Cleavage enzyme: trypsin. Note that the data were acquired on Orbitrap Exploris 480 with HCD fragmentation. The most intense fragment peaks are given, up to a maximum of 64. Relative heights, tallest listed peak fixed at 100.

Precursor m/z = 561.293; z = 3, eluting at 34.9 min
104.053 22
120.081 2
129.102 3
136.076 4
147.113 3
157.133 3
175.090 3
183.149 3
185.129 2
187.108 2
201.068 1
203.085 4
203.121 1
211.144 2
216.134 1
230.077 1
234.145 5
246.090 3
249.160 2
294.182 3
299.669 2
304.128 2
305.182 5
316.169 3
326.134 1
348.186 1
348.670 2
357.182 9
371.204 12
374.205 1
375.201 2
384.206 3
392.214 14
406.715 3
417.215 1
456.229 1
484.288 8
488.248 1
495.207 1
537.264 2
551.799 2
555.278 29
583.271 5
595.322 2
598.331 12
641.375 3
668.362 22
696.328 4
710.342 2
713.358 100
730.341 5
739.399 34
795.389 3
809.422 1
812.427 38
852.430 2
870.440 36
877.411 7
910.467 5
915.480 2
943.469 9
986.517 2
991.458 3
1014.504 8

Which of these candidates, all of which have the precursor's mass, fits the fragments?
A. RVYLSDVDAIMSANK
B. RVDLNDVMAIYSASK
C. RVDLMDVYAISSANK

It's B: RVDLNDVMAIYSASK. Matched b and y ions: 1 for A, 18 for B and 4 for C.

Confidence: 99%
Peak assignments: 147.113: y1 | 234.145: y2 | 305.182: y3 | 392.214: y4 | 555.278: y5 | 668.362: y6 | 739.399: y7 | 870.440: y8 | 371.204: b3 | 484.288: b4 | 598.331: b5 | 299.669: b5(2+) | 713.358: b6 | 357.182: b6(2+) | 812.427: b7 | 406.715: b7(2+) | 943.469: b8 | 1014.504: b9 | 129.102: y1-H2O | 216.134: y2-H2O | 374.205: y4-H2O | 537.264: y5-H2O | 852.430: y8-H2O | 120.081: b2-NH3(2+) | 696.328: b6-NH3 | 348.670: b6-NH3(2+) | 157.133: internal AI-CO | 175.090: internal MA-CO | 185.129: internal AI | 203.085: internal MA | 230.077: internal ND | 316.169: internal MAI | 104.053: immonium M | 136.076: immonium Y
Likely interfering peptide: MNFFSSDFK, charge 2, m/z 561.75; its peaks: 246.090: b2 | 294.182: y2 | 583.271: y5 | 730.341: y6 | 877.411: y7 | 991.458: y8